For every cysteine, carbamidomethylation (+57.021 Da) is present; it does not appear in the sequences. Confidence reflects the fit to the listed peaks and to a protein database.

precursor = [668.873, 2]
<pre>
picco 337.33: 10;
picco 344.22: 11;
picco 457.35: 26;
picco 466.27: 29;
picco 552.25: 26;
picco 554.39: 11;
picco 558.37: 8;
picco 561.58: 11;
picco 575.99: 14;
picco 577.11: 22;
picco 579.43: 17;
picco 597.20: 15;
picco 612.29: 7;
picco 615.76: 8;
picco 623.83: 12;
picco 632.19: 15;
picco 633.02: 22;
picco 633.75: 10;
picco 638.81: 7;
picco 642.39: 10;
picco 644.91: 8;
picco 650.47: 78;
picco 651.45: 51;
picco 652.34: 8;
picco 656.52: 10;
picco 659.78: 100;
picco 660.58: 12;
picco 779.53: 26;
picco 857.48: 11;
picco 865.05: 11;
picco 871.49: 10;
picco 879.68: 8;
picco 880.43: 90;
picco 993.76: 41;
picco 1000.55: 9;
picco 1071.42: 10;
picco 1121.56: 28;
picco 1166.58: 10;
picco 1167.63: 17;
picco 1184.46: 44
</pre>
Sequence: TNQLTEALEAIK[+6.0201] - secure
Mods: a heavy SILAC label on K12 | Elemental formula: C51[13C]6H99N15O21 | Species: Mus musculus | Neutral mass: 1335.731 Da | Order not fixed by the main ion series: T1-N2
Assignments: 337.33 -> y3, 466.27 -> y4, 579.43 -> y5, 650.47 -> y6, 779.53 -> y7, 880.43 -> y8, 993.76 -> y9, 1121.56 -> y10, 344.22 -> b3, 457.35 -> b4, 558.37 -> b5, 871.49 -> b8, 1000.55 -> b9, 1071.42 -> b10, 1184.46 -> b11, 1166.58 -> b11-H2O, 1167.63 -> b11-NH3, 659.78 -> precursor-H2O++

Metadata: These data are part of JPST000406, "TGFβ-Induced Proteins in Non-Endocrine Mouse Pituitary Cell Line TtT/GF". Taxon: Mus musculus. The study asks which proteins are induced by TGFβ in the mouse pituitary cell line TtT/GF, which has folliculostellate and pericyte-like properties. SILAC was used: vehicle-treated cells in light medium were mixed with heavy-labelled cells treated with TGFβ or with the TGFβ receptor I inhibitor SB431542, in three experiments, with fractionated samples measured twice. Sample details: strain: TtT/GF; material: cultured cells; silac mix: vehicle (light) and SB431542 TGFβ receptor I inhibitor (heavy); fraction: fraction 4. Digested with trypsin. For these measurements the instrument was LTQ Orbitrap. MS2 resolution: low (0.5 m/z tolerance).